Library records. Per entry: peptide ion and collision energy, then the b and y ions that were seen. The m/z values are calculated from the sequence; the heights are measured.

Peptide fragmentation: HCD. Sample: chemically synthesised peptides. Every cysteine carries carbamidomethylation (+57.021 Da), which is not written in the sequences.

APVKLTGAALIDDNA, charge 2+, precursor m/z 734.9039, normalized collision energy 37
• 169.097   23 = b(2)
• 204.098   25 = y(2)
• 268.166   16 = b(3)
• 319.125   4 = y(3)
• 369.729   10 = b(8)^2
• 396.261   14 = b(4)
• 405.248   14 = b(9)^2
• 434.152   3 = y(4)
• 461.790   5 = b(10)^2
• 509.345   21 = b(5)
• 610.392   11 = b(6)
• 667.414   11 = b(7)
• 738.451   37 = b(8)
• 809.488   100 = b(9)
• 922.572   74 = b(10)
• 1035.656   3 = b(11)

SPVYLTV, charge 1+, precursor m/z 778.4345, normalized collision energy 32
• 185.092   26 = b(2)
• 219.134   22 = y(2)
• 284.160   100 = b(3)
• 447.224   74 = b(4)
• 495.281   3 = y(4)
• 560.308   29 = b(5)
• 661.356   6 = b(6)

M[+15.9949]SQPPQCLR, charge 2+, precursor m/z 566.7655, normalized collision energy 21
• 175.119   3 = y(1)
• 235.075   12 = b(2)
• 288.203   1 = y(2)
• 337.176   1 = y(5)^2
• 363.133   52 = b(3)
• 385.703   11 = y(6)^2
• 448.234   3 = y(3)
• 449.732   5 = y(7)^2
• 460.186   1 = b(4)
• 673.345   7 = y(5)
• 685.297   1 = b(6)
• 770.398   100 = y(6)
• 898.456   6 = y(7)
• 958.412   2 = b(8)
• 985.488   2 = y(8)

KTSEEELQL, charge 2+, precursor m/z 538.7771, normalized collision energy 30
• 132.102   37 = y(1)
• 230.150   3 = b(2)
• 260.160   18 = y(2)
• 317.182   2 = b(3)
• 352.659   9 = b(6)^2
• 373.245   3 = y(3)
• 409.201   7 = b(7)^2
• 446.225   7 = b(4)
• 473.230   2 = b(8)^2
• 575.267   16 = b(5)
• 704.310   100 = b(6)
• 817.394   68 = b(7)
• 945.452   24 = b(8)

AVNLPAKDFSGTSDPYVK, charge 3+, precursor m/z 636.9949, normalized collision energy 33
• 147.113   11 = y(1)
• 171.113   31 = b(2)
• 246.181   15 = y(2)
• 285.156   68 = b(3)
• 398.240   6 = b(4)
• 409.245   4 = y(3)
• 506.297   100 = y(4)
• 621.324   6 = y(5)
• 672.328   8 = y(12)^2
• 707.846   4 = y(13)^2
• 708.356   15 = y(6)
• 756.372   41 = y(14)^2
• 809.452   11 = b(8)
• 812.914   5 = y(15)^2
• 866.425   19 = y(8)
• 869.936   6 = y(16)^2
• 953.457   16 = y(9)
• 956.520   4 = b(9)
• 1100.526   8 = y(10)
• 1215.553   12 = y(11)
• 1343.648   3 = y(12)
• 1414.685   3 = y(13)
• 1511.738   4 = y(14)

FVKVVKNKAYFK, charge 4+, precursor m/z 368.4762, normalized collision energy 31
• 147.113   100 = y(1)
• 247.144   14 = b(2)
• 294.181   51 = y(2)
• 315.208   2 = b(8)^3
• 328.692   4 = y(5)^2
• 338.887   5 = b(9)^3
• 375.239   7 = b(3)
• 385.713   8 = y(6)^2
• 408.920   33 = y(10)^3
• 441.943   28 = y(11)^3
• 449.761   40 = y(7)^2
• 457.245   33 = y(3)
• 474.307   23 = b(4)
• 499.295   51 = y(8)^2
• 507.827   4 = b(9)^2
• 528.282   27 = y(4)
• 548.829   66 = y(9)^2
• 573.376   11 = b(5)
• 612.877   34 = y(10)^2
• 656.377   12 = y(5)
• 770.420   28 = y(6)
• 898.515   17 = y(7)
• 997.583   6 = y(8)

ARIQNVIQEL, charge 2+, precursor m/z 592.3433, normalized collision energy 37
• 132.102   32 = y(1)
• 228.146   5 = b(2)
• 292.169   10 = b(5)^2
• 341.230   3 = b(3)
• 341.703   8 = b(6)^2
• 389.203   3 = y(3)
• 469.288   15 = b(4)
• 583.331   76 = b(5)
• 682.399   100 = b(6)
• 795.484   59 = b(7)
• 923.542   32 = b(8)
• 1052.585   11 = b(9)